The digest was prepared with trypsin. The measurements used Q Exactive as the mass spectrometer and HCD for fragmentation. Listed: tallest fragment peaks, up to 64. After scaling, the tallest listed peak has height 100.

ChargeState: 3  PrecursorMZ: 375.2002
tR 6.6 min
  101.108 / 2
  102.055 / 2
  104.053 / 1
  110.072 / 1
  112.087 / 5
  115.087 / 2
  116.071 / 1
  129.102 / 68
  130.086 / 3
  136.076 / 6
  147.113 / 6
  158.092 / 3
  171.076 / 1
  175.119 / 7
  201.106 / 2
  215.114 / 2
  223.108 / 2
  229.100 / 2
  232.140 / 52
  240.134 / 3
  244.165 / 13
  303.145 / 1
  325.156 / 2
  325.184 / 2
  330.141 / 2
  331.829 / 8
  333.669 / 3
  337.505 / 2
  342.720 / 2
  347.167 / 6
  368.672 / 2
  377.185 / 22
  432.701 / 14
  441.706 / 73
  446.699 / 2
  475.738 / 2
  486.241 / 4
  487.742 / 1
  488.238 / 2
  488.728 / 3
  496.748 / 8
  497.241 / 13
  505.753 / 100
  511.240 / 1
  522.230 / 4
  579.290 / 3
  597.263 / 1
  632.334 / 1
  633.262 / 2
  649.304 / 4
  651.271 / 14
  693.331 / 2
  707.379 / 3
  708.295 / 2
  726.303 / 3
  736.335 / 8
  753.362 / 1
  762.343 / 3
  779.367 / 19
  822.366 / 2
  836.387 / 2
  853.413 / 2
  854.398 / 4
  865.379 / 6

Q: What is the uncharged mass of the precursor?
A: 1122.579 Da, i.e. (m/z − 1.00728) × 3.

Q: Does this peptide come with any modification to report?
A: Affirmative: deamidation on N7.

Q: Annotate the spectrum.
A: {"immonium K": 101.108, "immonium E": 102.055, "immonium R-NH3": 112.087, "immonium Y": 136.076, "y1-NH3": 158.092, "y1": 175.119, "y2-NH3": 215.114, "y2": 232.140, "y5-NH3(2+)": 325.156, "y3-NH3": 330.141, "y5(2+)": 333.669, "y8(3+)": 337.505, "y3": 347.167, "y6-NH3(2+)": 368.672, "y6(2+)": 377.185, "y7-H2O(2+)": 432.701, "y7(2+)": 441.706, "y4-NH3": 486.241, "y8-H2O(2+)": 496.748, "y8-NH3(2+)": 497.241, "y8(2+)": 505.753, "internal SYRN[Deamidated]": 522.230, "y5-NH3": 649.304, "y6-NH3": 736.335, "y6": 753.362, "y7-NH3": 865.379}

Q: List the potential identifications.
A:
1. IKESYRN[Deamidated]GR (very high, 99%)